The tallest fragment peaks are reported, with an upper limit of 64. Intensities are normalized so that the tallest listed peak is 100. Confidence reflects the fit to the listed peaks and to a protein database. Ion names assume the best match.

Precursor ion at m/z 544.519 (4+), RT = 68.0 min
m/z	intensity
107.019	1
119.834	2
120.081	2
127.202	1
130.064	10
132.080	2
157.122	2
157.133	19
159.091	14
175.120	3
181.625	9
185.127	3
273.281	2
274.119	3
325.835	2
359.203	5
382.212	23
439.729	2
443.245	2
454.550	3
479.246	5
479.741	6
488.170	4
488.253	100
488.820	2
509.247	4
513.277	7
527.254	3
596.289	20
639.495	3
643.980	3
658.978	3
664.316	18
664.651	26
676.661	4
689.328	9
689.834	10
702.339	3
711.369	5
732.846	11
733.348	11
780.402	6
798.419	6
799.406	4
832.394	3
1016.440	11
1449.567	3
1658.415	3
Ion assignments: 175.12 y1+ +R, 359.20 y3+ +PS, 382.21 y6++ +TFR, 439.73 y7++ +D, 488.25 y8++ +P, 325.84 y8+++, 596.29 y10++ +TD, 689.33 y11++ +W, 732.85 y12++ +S, 664.32 y17+++, 185.13 b2+ +AI, 513.28 b5+ +GRD, 711.37 b7+ +PT, 798.42 b8+ +S, 479.25 y8-H2O++, 479.74 y8-NH3++, 780.40 b8-H2O+, 157.13 a2+, 274.12 internal SW, 120.08 imm. F, 159.09 imm. W, 664.65 y17+++ isotope, 689.83 y11++ isotope, 733.35 y12++ isotope
Proposed peptide: AIGRDPTSWTDPDTFRPSR
ID confidence: almost certain, 99%
Modified residues: none
Bond coverage: 10 of 18
Cleavage: one end was not made by the enzyme

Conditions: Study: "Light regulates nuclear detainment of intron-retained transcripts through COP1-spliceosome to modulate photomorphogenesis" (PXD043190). Species of origin: Arabidopsis thaliana. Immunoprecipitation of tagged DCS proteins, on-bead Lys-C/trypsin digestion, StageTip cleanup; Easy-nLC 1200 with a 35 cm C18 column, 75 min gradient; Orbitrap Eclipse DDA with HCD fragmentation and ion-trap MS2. Sample details: genotype: DCS1 overexpression (YFP tag); treatment: immunoprecipitation bait DCS1 (YFP tag). The digest was prepared with trypsin. The method of fragmentation was HCD.